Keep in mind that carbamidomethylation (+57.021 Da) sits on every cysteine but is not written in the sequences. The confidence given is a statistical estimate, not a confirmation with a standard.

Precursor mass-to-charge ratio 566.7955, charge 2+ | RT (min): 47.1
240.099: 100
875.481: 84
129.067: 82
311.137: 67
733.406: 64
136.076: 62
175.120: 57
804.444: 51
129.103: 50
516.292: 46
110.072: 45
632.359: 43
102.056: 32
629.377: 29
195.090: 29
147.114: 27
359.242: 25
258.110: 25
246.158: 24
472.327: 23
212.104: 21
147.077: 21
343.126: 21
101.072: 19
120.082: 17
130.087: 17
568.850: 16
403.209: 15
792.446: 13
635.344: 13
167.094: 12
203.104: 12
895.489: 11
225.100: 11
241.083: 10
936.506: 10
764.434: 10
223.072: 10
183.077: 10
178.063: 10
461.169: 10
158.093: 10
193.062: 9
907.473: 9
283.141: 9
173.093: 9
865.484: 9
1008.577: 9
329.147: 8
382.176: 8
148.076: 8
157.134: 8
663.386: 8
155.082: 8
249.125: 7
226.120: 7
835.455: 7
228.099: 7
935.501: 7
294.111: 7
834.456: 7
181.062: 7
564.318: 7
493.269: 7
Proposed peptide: EQAATCILAR (confident)
Mods: only the fixed ones | Chemical formula: C46H81N15O16S | Monoisotopic mass: 1131.5706 Da | Bonds covered: 8 of 9 | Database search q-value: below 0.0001 | Protein: Homoaconitase, mitochondrial (LYS4, Q5A644) | Protein positions: 570-579 | Species: Candida albicans
Fragment annotation:
m/z 240.099: b2-H2O+
m/z 875.481: y8+
m/z 311.137: b3-H2O+
m/z 733.406: y6+
m/z 175.120: y1+
m/z 804.444: y7+
m/z 632.359: y5+
m/z 102.056: a1+
m/z 359.242: y3+
m/z 258.110: b2+
m/z 246.158: y2+
m/z 472.327: y4+
m/z 101.072: Imm-Q
m/z 241.083: b2-NH3+
m/z 158.093: y1-NH3+
m/z 173.093: int AT
m/z 329.147: b3+
m/z 382.176: b4-H2O+
m/z 155.082: int AT-H2O
m/z 493.269: y9-H2O++
Looks chimeric with: GAVSHDEHTTVEFIR (3+), giving b2+ 129.067, y4+ 564.318, y5+ 663.386, y6+ 764.434, y7+ 865.484

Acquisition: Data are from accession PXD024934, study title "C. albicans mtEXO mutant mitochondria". This sample is of Candida albicans origin. Conditions of this sample: material: isolated mitochondria; extract: FASP trypsin digest. Proteolysis: trypsin. Instrument: LTQ Orbitrap Elite, HCD.